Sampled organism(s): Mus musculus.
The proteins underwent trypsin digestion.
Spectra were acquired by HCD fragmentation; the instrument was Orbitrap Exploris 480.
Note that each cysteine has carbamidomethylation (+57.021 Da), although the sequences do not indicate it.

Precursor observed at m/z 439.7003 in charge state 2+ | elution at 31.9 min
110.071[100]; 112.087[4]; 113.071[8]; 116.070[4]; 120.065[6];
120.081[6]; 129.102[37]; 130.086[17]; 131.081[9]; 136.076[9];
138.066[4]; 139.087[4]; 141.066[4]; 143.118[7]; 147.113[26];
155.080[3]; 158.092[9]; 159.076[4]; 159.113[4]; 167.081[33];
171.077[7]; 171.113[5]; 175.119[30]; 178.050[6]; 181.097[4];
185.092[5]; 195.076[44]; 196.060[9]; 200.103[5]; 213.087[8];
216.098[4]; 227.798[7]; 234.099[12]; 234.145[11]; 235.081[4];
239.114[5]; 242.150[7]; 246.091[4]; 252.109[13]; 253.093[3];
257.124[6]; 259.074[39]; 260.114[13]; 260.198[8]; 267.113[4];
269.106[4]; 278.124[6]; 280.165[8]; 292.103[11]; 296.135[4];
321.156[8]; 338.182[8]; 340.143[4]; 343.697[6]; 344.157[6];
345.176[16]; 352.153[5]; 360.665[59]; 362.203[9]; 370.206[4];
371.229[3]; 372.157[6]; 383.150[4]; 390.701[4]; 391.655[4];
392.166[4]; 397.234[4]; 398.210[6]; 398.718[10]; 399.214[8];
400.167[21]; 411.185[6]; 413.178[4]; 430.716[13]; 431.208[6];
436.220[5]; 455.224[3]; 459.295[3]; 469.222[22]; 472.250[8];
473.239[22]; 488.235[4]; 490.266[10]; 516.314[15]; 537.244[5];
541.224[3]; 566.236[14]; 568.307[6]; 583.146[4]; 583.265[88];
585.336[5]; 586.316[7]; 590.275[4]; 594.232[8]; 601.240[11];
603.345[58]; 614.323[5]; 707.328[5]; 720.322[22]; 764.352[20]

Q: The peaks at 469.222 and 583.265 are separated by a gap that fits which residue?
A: Difference 114.043, in line with asparagine (N) (residue mass 114.043).

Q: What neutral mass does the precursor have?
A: Subtract 1.00728 from the m/z and multiply the result by 2: 877.386 Da.

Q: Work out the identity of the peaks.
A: y(1) at 175.119, y(2) at 338.182, y(3) at 469.222, y(4) at 583.265, y(5) at 720.322, y(5)^2 at 360.665, y(6)^2 at 411.185, b(2) at 159.076, b(3) at 296.135, b(5) at 541.224, y(1)-17 at 158.092, y(2)-17 at 321.156, y(4)-17 at 566.236, y(5)-17^2 at 352.153, b(2)-18 at 141.066, b(3)-18 at 278.124, b(4)-18 at 392.166, a(2) at 131.081, internal HNM at 383.150, H immonium at 110.071, R-17 immonium at 112.087, Y immonium at 136.076

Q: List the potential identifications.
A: GTHNMYR, probability 99%